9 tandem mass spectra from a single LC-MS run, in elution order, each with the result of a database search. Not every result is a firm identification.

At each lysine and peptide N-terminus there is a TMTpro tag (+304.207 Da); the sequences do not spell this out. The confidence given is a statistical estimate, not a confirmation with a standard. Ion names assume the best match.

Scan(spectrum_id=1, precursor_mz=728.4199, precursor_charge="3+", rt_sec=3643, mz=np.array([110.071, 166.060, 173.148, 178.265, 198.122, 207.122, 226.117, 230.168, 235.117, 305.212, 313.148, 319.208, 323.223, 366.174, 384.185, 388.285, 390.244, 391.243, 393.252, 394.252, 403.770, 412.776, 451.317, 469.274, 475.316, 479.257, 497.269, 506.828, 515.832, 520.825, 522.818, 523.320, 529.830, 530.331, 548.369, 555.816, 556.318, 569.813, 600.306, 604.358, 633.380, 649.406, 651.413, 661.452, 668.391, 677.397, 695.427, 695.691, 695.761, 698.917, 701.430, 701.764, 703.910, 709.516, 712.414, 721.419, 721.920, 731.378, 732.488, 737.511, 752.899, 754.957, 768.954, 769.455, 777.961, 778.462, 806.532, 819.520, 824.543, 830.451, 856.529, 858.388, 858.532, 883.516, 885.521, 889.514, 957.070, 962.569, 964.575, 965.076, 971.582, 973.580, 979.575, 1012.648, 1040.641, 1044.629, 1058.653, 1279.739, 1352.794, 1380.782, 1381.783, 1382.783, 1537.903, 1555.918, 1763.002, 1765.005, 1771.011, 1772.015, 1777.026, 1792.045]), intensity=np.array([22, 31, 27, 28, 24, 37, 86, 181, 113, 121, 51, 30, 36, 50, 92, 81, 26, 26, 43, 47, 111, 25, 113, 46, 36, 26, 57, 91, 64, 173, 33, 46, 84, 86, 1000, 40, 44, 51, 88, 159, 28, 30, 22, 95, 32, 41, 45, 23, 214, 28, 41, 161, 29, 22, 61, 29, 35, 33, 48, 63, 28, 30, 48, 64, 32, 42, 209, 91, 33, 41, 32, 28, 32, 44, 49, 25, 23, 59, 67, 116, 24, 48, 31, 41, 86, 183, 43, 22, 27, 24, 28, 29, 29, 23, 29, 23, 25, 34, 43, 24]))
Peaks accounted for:
451.317: y1
548.369: y2
661.452: y3
732.488: y4
819.520: y5
1044.629: y7
522.818: y7++
737.511: b1
569.813: b4++
806.532: b2-H3PO4
403.770: b2-H3PO4++
1040.641: b4-H3PO4
520.825: b4-H3PO4++
633.380: b6-H3PO4++
1352.794: b7-H3PO4
712.414: b8-H3PO4++
768.954: b9-H3PO4++
709.516: a1
695.427: prec-H3PO4+++
313.148: internal-PQS
384.185: internal-PQSA
497.269: internal-PQSAL
110.071: H immonium
305.212: cleaved tag
523.320: y7++ isotope
695.761: prec-H3PO4+++ isotope
769.455: b9-H3PO4++ isotope
Possible sequences:
1. KS[Phospho]PHPQSALPK with an M+1 precursor, probability 98%

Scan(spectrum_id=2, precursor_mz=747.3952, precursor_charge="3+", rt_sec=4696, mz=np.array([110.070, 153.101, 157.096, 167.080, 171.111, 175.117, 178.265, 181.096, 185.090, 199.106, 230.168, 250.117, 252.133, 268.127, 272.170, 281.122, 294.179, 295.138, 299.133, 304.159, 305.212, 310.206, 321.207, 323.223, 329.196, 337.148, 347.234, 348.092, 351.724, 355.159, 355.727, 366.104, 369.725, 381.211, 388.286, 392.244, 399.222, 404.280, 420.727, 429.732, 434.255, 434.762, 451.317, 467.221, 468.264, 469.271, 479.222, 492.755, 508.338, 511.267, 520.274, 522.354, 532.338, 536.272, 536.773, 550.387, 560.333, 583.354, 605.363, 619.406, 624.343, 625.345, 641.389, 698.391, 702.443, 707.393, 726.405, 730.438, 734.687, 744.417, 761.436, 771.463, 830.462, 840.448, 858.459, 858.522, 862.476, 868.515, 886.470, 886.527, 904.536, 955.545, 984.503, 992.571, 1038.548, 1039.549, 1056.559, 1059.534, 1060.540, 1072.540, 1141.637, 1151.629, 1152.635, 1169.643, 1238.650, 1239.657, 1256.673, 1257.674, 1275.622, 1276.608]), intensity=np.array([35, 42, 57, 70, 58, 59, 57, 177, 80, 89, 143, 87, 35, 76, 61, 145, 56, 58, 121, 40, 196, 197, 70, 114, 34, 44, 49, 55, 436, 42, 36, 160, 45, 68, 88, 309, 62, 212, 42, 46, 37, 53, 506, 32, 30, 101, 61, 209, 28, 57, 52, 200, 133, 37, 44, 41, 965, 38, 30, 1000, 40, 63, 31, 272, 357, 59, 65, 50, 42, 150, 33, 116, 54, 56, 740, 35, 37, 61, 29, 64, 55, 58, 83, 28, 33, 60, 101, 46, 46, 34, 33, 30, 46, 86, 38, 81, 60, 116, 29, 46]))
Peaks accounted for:
451.317: y1
522.354: y2
619.406: y3
310.206: y3++
984.503: y6
492.755: y6++
536.272: y7++
392.244: b1
560.333: b3
744.417: b5
858.459: b6
1056.559: b8
1169.643: b9
1256.673: b10
702.443: y4-H3PO4
351.724: y4-H3PO4++
886.527: y6-H3PO4
726.405: b5-H2O
840.448: b6-H2O
1038.548: b8-H2O
1151.629: b9-H2O
1239.657: b10-NH3
532.338: a3
830.462: a6
157.096: internal-PS-CO
167.080: internal-PS-H2O
171.111: internal-PT-CO
181.096: internal-PT-H2O
185.090: internal-PS
199.106: internal-PT
281.122: internal-PSN-H2O
299.133: internal-PSN
348.092: internal-PST[Phospho]-H2O
366.104: internal-PST[Phospho]
399.222: internal-PTLS
467.221: internal-PAPSN
305.212: cleaved tag
536.773: y7++ isotope
Possible sequences:
1. SPAPSNPTLSPST[Phospho]PAK, probability 95%

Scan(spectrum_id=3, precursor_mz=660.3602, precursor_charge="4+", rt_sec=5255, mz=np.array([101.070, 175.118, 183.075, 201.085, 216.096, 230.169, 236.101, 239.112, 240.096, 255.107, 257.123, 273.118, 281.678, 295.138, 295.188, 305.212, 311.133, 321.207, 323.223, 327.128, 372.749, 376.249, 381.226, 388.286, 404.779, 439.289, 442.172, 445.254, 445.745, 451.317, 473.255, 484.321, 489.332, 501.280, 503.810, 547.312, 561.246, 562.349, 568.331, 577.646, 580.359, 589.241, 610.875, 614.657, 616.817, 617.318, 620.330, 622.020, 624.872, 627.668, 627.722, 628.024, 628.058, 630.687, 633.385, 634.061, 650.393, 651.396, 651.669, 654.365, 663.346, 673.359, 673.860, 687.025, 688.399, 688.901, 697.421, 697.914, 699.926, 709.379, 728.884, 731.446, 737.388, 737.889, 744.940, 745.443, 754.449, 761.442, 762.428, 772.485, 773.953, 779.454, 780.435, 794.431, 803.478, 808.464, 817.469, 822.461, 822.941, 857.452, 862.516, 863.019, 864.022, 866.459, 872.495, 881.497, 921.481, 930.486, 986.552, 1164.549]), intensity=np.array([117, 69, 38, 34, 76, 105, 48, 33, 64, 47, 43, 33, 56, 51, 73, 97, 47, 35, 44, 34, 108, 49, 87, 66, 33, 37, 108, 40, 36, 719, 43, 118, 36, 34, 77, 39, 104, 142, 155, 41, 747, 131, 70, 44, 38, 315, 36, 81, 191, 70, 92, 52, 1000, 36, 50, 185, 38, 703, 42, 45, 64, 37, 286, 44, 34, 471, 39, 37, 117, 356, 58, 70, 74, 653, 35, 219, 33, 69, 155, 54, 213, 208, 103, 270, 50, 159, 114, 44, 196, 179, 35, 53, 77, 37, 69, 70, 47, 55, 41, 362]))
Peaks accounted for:
451.317: y1
580.359: y2
651.396: y3
779.454: y4
376.249: b1
404.779: b2++
617.318: b5++
673.860: b6++
709.379: b7++
737.889: b8++
794.431: b9++
822.941: b10++
866.459: b11++
930.486: b12++
562.349: y2-H2O
281.678: y2-H2O++
633.385: y3-H2O
761.442: y4-H2O
762.428: y4-NH3
381.226: y4-H2O++
445.254: y5-H2O++
445.745: y5-NH3++
439.289: b3-H3PO4++
503.810: b4-H3PO4++
568.331: b5-H3PO4++
624.872: b6-H3PO4++
688.901: b8-H3PO4++
728.884: b8-H2O++
745.443: b9-H3PO4++
773.953: b10-H3PO4++
817.469: b11-H3PO4++
857.452: b11-H2O++
881.497: b12-H3PO4++
921.481: b12-H2O++
183.075: internal-AE-H2O
201.085: internal-AE
216.096: internal-SQ
255.107: internal-GSQ-H2O
257.123: internal-QQ
273.118: internal-GSQ
101.070: Q immonium
305.212: cleaved tag
Possible sequences:
1. AKS[Phospho]EELAGLGSQQAEK, probability 98%

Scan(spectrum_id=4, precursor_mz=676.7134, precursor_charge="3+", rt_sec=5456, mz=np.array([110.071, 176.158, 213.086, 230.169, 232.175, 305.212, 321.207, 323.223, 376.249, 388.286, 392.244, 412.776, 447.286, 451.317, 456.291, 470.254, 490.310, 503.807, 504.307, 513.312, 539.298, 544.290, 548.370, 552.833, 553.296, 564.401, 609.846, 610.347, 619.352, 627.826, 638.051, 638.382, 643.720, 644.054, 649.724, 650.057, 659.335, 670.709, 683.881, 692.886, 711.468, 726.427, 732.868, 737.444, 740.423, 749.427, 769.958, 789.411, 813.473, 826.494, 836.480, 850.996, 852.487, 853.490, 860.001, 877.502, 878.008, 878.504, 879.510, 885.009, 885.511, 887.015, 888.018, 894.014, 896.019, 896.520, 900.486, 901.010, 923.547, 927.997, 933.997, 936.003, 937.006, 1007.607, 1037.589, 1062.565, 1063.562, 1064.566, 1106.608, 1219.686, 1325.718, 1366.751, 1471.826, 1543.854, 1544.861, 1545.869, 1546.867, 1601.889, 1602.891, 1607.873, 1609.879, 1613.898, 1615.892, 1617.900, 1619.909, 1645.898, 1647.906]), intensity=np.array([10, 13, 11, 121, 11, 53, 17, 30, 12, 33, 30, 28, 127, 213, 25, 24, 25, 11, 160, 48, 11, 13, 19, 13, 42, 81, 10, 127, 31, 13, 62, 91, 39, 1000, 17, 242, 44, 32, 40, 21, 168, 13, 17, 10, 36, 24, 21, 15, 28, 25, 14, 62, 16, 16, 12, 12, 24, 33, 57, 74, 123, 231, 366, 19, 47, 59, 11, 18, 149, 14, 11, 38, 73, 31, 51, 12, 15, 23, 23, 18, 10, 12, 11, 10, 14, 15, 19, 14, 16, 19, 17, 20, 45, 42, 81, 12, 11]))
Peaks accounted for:
451.317: y1
564.401: y2
711.468: y3
826.494: y4
923.547: y5
1037.589: y6
392.244: b1
412.776: b2++
553.296: b4++
659.335: b6++
732.868: b7++
789.411: b8++
1106.608: y7-H3PO4
769.958: y8-H3PO4++
447.286: b3-H3PO4++
1007.607: b4-H3PO4
504.307: b4-H3PO4++
544.290: b4-H2O++
552.833: b5-H3PO4++
1219.686: b6-H3PO4
610.347: b6-H3PO4++
1366.751: b7-H3PO4
683.881: b7-H3PO4++
740.423: b8-H3PO4++
644.054: prec-H3PO4+++
670.709: prec-H2O+++
213.086: internal-PD
305.212: cleaved tag
Possible sequences:
1. SKS[Phospho]NPDFLK, probability 99%

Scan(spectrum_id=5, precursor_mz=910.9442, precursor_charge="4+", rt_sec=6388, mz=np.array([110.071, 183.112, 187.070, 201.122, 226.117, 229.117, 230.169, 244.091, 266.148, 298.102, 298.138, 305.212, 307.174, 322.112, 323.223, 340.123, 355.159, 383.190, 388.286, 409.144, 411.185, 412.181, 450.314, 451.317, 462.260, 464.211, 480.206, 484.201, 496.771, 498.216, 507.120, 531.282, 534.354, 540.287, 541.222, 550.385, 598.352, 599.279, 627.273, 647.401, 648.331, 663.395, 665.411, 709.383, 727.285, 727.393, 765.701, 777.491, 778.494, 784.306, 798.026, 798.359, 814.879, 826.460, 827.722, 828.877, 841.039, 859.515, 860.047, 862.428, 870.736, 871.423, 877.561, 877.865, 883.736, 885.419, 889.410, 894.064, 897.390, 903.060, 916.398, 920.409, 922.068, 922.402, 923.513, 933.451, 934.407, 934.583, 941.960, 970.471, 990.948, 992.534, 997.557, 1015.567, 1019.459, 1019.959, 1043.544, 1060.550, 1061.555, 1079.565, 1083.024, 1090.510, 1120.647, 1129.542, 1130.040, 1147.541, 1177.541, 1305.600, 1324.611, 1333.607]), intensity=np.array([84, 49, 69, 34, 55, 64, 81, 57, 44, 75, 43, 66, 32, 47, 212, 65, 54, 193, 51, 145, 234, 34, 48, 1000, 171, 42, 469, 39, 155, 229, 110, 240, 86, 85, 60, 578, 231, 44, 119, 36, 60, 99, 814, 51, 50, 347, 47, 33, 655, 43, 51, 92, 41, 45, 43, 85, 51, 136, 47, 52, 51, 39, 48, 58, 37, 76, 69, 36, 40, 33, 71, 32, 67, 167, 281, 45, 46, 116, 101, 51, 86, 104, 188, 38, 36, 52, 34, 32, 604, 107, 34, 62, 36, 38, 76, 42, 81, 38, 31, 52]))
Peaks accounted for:
451.317: y1
550.385: y2
665.411: y3
778.494: y4
877.561: y5
934.583: y6
1120.647: y8
877.865: b13++
934.407: b14++
990.948: b15++
1019.459: b16++
798.026: b19+++
841.039: b20+++
860.047: b21+++
903.060: b22+++
922.068: b23+++
647.401: y3-H2O
828.877: b13-H3PO4++
885.419: b14-H3PO4++
941.960: b15-H3PO4++
970.471: b16-H3PO4++
1083.024: b18-H3PO4++
1147.541: b19-H3PO4++
1333.607: b23-H3PO4++
244.091: internal-GEG
355.159: internal-PQE
412.181: internal-GPQE
484.201: internal-PQEE
541.222: internal-PQEEG
110.071: H immonium
305.212: cleaved tag
798.359: b19+++ isotope
922.402: b23+++ isotope
1019.959: b16++ isotope
Possible sequences:
1. DSHS[Phospho]PEGSTATYHLLGPQEEGEGVLDVK, probability 80%
2. DS[Phospho]HSPEGSTATYHLLGPQEEGEGVLDVK, probability 10%
3. DSHSPEGS[Phospho]TATYHLLGPQEEGEGVLDVK, probability 5%

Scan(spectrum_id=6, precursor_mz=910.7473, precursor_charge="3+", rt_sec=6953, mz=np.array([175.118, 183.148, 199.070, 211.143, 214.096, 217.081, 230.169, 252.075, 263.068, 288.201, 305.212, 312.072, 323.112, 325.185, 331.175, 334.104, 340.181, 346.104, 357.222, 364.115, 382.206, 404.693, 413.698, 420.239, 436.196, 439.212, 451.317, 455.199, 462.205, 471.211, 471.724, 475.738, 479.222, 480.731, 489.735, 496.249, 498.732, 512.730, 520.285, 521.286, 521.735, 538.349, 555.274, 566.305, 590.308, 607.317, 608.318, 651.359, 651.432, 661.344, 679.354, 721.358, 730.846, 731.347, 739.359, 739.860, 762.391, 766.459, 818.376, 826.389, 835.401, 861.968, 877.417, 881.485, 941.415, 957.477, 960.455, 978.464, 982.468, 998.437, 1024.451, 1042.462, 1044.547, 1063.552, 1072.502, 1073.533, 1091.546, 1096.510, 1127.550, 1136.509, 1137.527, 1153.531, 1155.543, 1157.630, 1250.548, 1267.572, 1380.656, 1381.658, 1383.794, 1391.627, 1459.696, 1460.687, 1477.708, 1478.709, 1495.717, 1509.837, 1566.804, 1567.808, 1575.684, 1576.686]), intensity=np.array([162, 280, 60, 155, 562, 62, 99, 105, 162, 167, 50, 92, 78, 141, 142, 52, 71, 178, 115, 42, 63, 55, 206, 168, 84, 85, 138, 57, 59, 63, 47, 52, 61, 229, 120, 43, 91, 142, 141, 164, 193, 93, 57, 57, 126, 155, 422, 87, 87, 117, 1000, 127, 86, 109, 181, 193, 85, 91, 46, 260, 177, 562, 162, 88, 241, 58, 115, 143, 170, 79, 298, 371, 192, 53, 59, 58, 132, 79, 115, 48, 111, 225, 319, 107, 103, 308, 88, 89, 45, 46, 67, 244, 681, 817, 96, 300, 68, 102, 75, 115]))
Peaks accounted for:
175.118: y1
288.201: y2
455.199: y3
1575.684: y13
420.239: b1
521.286: b2
608.318: b3
679.354: b4
826.389: b5
941.415: b6
1042.462: b7
1155.543: b8
357.222: y3-H3PO4
520.285: y4-H3PO4
607.317: y5-H3PO4
721.358: y6-H3PO4
835.401: y7-H3PO4
982.468: y8-H3PO4
1096.510: y9-H3PO4
1153.531: y10-H3PO4
1267.572: y11-H3PO4
1380.656: y12-H3PO4
1477.708: y13-H3PO4
739.359: y13-H3PO4++
590.308: b3-H2O
661.344: b4-H2O
762.391: b5-CH4SO
877.417: b6-CH4SO
978.464: b7-CH4SO
1024.451: b7-H2O
1091.546: b8-CH4SO
1137.527: b8-H2O
651.359: a4
1127.550: a8
183.148: internal-LP-CO
199.070: internal-DT-H2O
211.143: internal-LP
217.081: internal-DT
263.068: internal-M[Oxidation]D
325.185: internal-PLN
334.104: internal-AM[Oxidation]D
346.104: internal-M[Oxidation]DT-H2O
364.115: internal-M[Oxidation]DT
382.206: internal-PLNG
496.249: internal-PLNGN
305.212: cleaved tag
739.860: y13-H3PO4++ isotope
1381.658: y12-H3PO4 isotope
1478.709: y13-H3PO4 isotope
1576.686: y13 isotope
Possible sequences:
1. DTSAM[Oxidation]DTLPLNGNFNNSYS[Phospho]LR, probability 99%

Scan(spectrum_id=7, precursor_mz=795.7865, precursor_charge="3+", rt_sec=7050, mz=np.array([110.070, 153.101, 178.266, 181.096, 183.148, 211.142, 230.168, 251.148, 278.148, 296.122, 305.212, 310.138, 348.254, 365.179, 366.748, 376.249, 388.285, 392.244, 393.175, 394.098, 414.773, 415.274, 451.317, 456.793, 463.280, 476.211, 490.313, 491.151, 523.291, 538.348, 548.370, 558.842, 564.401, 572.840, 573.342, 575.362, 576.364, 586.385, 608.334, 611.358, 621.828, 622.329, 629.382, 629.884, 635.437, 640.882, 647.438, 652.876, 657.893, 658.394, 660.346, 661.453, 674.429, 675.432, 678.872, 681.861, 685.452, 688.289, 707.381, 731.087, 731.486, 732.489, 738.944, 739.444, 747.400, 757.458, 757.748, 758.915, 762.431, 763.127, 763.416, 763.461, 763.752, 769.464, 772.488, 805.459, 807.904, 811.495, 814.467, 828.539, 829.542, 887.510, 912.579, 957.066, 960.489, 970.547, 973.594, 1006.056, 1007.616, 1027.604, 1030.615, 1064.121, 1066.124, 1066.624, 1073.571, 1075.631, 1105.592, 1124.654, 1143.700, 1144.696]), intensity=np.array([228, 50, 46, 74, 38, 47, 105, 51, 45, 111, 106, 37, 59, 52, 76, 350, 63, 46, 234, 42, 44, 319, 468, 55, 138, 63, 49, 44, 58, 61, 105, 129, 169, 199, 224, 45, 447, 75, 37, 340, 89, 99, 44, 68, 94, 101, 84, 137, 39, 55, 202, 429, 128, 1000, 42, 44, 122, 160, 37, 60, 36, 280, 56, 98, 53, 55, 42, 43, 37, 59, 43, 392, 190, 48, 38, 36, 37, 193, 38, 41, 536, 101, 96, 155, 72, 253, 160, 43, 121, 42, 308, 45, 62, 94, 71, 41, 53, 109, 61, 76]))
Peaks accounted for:
451.317: y1
564.401: y2
661.453: y3
973.594: y6
1030.615: y7
1143.700: y8
640.882: y9++
738.944: y11++
376.249: b1
586.385: b3
685.452: b4
1105.592: b8
621.828: b9++
772.488: y4-NH3
811.495: b6-H3PO4
1007.616: b8-H3PO4
572.840: b9-H3PO4++
629.382: b10-H3PO4++
657.893: b11-H3PO4++
348.254: a1
763.127: prec-H3PO4+++
110.070: H immonium
305.212: cleaved tag
573.342: b9-H3PO4++ isotope
622.329: b9++ isotope
658.394: b11-H3PO4++ isotope
739.444: y11++ isotope
1144.696: y8 isotope
Possible sequences:
1. APLVGS[Phospho]PVHLGPSQPLK, probability 98%

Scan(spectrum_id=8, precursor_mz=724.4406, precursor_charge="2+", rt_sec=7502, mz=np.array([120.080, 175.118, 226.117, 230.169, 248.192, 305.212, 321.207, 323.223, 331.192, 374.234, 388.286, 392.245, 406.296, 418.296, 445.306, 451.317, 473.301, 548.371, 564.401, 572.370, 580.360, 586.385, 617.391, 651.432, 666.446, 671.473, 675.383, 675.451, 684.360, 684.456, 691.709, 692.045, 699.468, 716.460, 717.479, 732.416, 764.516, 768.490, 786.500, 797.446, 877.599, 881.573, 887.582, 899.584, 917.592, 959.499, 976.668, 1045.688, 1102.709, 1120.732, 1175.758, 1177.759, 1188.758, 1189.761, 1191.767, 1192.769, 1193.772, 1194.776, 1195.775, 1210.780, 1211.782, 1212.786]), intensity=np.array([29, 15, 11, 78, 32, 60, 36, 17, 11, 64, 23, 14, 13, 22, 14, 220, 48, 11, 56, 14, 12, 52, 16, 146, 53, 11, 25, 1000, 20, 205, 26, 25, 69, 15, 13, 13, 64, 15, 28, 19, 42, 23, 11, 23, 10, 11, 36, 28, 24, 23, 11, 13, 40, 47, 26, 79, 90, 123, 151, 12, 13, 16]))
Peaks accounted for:
451.317: y1
564.401: y2
651.432: y3
764.516: y4
877.599: y5
976.668: y6
684.360: b3
797.446: b4
473.301: b2-H3PO4
586.385: b3-H3PO4
699.468: b4-H3PO4
786.500: b5-H3PO4
899.584: b6-H3PO4
675.451: prec-H3PO4++
305.212: cleaved tag
Possible sequences:
1. S[Phospho]VIISIK, probability 50%
2. S[Phospho]VLISLK, probability 50%

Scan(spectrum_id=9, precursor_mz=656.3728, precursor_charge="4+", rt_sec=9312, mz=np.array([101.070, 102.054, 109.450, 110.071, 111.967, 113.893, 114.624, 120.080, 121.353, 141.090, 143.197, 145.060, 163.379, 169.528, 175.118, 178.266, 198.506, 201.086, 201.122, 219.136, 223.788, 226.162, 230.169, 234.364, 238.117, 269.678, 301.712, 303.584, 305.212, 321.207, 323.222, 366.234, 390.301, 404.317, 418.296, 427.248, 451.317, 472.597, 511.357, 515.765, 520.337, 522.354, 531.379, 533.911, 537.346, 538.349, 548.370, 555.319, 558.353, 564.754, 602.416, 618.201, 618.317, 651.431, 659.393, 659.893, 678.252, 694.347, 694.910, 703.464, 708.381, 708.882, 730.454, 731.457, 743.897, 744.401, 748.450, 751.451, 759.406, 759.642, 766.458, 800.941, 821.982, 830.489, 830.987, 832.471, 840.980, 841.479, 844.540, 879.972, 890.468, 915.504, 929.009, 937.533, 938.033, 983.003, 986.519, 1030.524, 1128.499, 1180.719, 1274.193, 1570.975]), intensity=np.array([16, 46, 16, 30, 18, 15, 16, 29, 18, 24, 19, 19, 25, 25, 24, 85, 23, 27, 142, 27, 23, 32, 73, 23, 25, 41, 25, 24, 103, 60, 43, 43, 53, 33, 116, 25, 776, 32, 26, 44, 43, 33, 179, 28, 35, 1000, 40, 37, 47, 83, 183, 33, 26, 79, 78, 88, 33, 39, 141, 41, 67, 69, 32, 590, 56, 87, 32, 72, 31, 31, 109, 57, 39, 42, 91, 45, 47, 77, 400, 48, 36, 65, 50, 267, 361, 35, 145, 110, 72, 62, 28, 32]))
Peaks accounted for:
451.317: y1
226.162: y1++
538.349: y2
269.678: y2++
651.431: y3
766.458: y4
418.296: b1
531.379: b2
602.416: b3
731.457: b4
844.540: b5
708.381: b10++
743.897: b11++
929.009: b15++
986.519: b16++
520.337: y2-H2O
748.450: y4-H2O
840.980: y14-H3PO4++
1180.719: b9-H3PO4
659.393: b10-H3PO4++
694.910: b11-H3PO4++
751.451: b12-H3PO4++
830.489: b14-H3PO4++
937.533: b16-H3PO4++
390.301: a1
703.464: a4
201.086: internal-AE
201.122: internal-LS
102.054: E immonium
110.071: H immonium
305.212: cleaved tag
659.893: b10-H3PO4++ isotope
708.882: b10++ isotope
744.401: b11++ isotope
841.479: y14-H3PO4++ isotope
938.033: b16-H3PO4++ isotope
Possible sequences:
1. LLAELPAS[Phospho]VHALTGVDLSK, probability 95%

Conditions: Sample conditions: fraction: 7. Proteins were digested with trypsin. The spectra were recorded with HCD fragmentation.